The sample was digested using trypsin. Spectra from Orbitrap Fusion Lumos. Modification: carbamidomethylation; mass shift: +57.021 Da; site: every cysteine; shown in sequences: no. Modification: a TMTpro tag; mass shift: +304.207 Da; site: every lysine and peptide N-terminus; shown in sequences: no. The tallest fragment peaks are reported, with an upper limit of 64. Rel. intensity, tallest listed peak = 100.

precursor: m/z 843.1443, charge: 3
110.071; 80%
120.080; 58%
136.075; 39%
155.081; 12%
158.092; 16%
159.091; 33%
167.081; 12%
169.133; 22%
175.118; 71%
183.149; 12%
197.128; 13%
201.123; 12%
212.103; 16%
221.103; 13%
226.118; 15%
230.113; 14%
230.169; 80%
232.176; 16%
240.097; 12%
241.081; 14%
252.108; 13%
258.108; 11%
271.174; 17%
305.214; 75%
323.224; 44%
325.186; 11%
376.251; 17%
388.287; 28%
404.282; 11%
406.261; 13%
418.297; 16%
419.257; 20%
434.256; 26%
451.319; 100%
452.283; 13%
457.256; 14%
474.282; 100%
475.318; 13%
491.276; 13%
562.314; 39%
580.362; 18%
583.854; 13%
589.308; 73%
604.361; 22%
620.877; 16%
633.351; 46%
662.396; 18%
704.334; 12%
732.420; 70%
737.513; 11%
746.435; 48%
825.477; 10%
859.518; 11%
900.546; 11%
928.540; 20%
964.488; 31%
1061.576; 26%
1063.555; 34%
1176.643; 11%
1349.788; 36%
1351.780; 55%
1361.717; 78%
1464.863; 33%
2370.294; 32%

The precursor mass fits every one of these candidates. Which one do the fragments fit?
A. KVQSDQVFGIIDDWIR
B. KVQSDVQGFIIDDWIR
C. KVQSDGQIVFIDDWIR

Choose C, KVQSDGQIVFIDDWIR. How many b and y ions match? 7 for A, 7 for B and 12 for C.

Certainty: almost certain, 99%
Assignments: 474.282: y3; 1361.717: y11; 305.214: intact tag; 589.308: y4; 175.118: y1; 120.080: Imm-F; 1351.780: b7; 1063.555: y8; 1464.863: b8; 159.091: Imm-W; 964.488: y7; 271.174: y2-NH3; 158.092: y1-NH3; 457.256: y3-NH3; 583.854: b5++; 704.334: y5; 737.513: b1; 1176.643: y9